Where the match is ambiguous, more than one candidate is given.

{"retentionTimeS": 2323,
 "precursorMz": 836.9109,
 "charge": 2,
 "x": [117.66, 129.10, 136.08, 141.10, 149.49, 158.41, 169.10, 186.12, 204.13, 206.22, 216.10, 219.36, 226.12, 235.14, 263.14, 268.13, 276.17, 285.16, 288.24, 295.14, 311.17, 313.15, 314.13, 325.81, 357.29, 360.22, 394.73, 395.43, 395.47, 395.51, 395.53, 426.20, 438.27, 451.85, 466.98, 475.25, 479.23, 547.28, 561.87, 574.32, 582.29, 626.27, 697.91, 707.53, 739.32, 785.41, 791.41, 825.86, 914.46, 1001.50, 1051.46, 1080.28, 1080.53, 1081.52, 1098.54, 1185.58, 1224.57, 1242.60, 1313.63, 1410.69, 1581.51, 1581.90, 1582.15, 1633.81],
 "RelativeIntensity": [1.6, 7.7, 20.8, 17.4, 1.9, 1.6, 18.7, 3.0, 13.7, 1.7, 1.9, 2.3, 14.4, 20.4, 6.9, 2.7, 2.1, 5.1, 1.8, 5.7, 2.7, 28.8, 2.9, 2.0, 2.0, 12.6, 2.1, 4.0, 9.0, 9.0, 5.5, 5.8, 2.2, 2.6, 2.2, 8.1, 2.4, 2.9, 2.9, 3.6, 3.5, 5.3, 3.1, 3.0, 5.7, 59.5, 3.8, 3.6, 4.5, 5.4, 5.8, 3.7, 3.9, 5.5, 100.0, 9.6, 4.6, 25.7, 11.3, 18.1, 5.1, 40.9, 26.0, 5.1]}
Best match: YVPAGSPSEPNVDGVGK (firm, 99%)
Mods: none; Elemental formula: C73H113N19O26; Mass error: -1.9 ppm; Matched intensity: 70%; Backbone bonds with an ion: 12 of 16
Annotated peaks: 129.10 = y1-H2O+ | 136.08 = Imm-Y | 141.10 = internal PA-CO | 169.10 = internal PA | 186.12 = y2-H2O+ | 204.13 = y2+ | 216.10 = internal AGS | 226.12 = internal PAG | 235.14 = a2+ | 263.14 = b2+ | 311.17 = internal PNV | 313.15 = internal PAGS | 314.13 = internal PSE | 360.22 = y4+ | 426.20 = internal PNVD | 475.25 = y5+ | 574.32 = y6+ | 582.29 = internal PNVDGV | 785.41 = y8+ | 914.46 = y9+ | 1001.50 = y10+ | 1080.53 = y11-H2O+ | 1081.52 = y11-NH3+ | 1098.54 = y11+ | 1185.58 = y12+ | 1224.57 = y13-H2O+ | 1242.60 = y13+ | 1313.63 = y14+ | 1410.69 = y15+

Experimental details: Sampled organism(s): Schistosoma mansoni. Recorded for this sample: material: esophageal fragment of adult worm; time: adult, 45 days after mouse infection. The peptides come from proteins digested with trypsin. The mass spectrometer was Q Exactive HF.